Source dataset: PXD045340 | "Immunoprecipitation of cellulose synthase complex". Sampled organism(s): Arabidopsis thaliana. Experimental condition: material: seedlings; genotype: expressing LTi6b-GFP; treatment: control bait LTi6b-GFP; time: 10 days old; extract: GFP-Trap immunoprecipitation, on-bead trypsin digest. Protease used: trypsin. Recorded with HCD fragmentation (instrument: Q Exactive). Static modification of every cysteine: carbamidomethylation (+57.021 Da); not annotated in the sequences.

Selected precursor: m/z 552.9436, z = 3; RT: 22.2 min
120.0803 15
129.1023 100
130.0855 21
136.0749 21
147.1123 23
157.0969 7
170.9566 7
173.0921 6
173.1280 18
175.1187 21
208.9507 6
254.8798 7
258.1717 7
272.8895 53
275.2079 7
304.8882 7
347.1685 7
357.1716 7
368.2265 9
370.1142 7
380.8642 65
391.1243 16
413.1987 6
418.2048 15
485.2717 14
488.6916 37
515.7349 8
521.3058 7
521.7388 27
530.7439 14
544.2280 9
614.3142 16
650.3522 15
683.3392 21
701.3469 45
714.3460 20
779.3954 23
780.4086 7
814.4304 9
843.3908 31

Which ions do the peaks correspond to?
y1-H2O+ (129.1023) | y1-NH3+ (130.0855) | Imm-Y (136.0749) | y1+ (147.1123) | y2+ (275.2079) | y6-H2O++ (413.1987) | b5+ (485.2717) | y4-CH4SO+ (521.3058) | b6+ (614.3142) | y5-CH4SO+ (650.3522) | b7-H2O+ (683.3392) | b7+ (701.3469) | y5+ (714.3460) | y6-CH4SO+ (779.3954) | b8+ (814.4304) | y6+ (843.3908)

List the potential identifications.
KGVEAESIEEM(ox)YKK (0.99)